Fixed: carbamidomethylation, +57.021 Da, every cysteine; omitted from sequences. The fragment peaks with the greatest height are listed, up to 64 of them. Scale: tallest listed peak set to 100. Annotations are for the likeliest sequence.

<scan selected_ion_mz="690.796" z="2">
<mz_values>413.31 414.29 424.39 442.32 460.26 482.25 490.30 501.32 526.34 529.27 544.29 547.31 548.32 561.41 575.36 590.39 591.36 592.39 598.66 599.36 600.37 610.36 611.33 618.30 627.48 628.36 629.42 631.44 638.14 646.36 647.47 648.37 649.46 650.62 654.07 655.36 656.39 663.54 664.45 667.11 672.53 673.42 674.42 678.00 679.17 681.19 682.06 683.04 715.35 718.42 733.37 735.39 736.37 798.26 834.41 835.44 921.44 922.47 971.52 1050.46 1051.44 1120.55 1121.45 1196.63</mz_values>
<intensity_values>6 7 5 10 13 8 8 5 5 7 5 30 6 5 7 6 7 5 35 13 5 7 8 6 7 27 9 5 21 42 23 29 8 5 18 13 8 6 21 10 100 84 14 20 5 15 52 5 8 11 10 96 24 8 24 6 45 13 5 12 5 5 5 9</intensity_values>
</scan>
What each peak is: 442.32 (b5-H2O) | 460.26 (b5) | 490.30 (y4) | 547.31 (y5 or b6) | 561.41 (y11^2) | 618.30 (a7) | 628.36 (b7-H2O) | 629.42 (b7-H2O isotope) | 646.36 (b7) | 647.47 (b7 isotope) | 648.37 (y6) | 649.46 (y6 isotope) | 682.06 (precursor-H2O^2) | 715.35 (b8-H2O) | 733.37 (b8) | 735.39 (y7) | 736.37 (y7 isotope) | 834.41 (y8 or b9) | 921.44 (y9) | 922.47 (y9 isotope) | 1050.46 (y10) | 1051.44 (y10 isotope) | 1120.55 (b12)
Hits:
  GSDAESVSTGNDNK | 0.99
Formula: C52H85N17O27 | Bonds covered: 7 of 13 | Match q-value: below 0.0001 | Measured neutral mass: 1379.577 Da

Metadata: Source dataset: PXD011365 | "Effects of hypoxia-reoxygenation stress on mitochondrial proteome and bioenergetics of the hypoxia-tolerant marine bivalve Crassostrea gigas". The sample under study is from Magallana gigas. Recorded for this sample: material: gill mitochondria; extract: phosphoprotein-enriched mitochondrial proteins. The proteins were cleaved with trypsin. The fragment scans are low resolution (about ±0.5 m/z).